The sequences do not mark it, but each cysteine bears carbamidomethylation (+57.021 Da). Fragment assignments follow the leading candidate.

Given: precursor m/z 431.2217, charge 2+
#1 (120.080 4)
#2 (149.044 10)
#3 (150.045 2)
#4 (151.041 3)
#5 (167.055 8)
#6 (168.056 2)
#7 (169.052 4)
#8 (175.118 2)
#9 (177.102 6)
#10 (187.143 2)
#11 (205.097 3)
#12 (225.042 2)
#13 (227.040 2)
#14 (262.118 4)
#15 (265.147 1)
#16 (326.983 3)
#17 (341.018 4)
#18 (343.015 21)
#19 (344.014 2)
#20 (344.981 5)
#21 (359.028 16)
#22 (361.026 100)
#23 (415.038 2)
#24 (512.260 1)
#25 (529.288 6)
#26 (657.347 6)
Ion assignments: 175.118 is y1 | 529.288 is y4 | 265.147 is y4^2 | 657.347 is y6 | 205.097 is b2 | 262.118 is b3 | 512.260 is y4-17 | 177.102 is a2 | 120.080 is imm(F)
Best hit: GFGAPWAR 90%
Mods: none | Formula: C41H56N12O9 | Error: -0.6 ppm | Share of listed intensity explained: 15% | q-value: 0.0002 | Precursor neutral mass: 860.429 Da | Order taken from the database: G1-F2, P5-A7

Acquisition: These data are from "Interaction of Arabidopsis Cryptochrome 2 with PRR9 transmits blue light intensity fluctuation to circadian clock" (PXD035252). The sample was obtained from Arabidopsis thaliana. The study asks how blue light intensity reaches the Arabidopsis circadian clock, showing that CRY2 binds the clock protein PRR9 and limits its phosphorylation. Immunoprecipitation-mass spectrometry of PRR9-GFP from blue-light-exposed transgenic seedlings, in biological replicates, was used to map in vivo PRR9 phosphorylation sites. Recorded for this sample: genotype: PRR9:PRR9-GFP transgenic; material: seedlings; treatment: blue light 40 µmol m-2 s-1; time: 5 h blue light from ZT0 (ZT5); medium: MS medium with 3% sucrose; extract: GFP-Trap immunoprecipitation of PRR9-GFP, on-bead trypsin digest. Cleavage enzyme: trypsin. Instrument and fragmentation method: Orbitrap Fusion Lumos, HCD.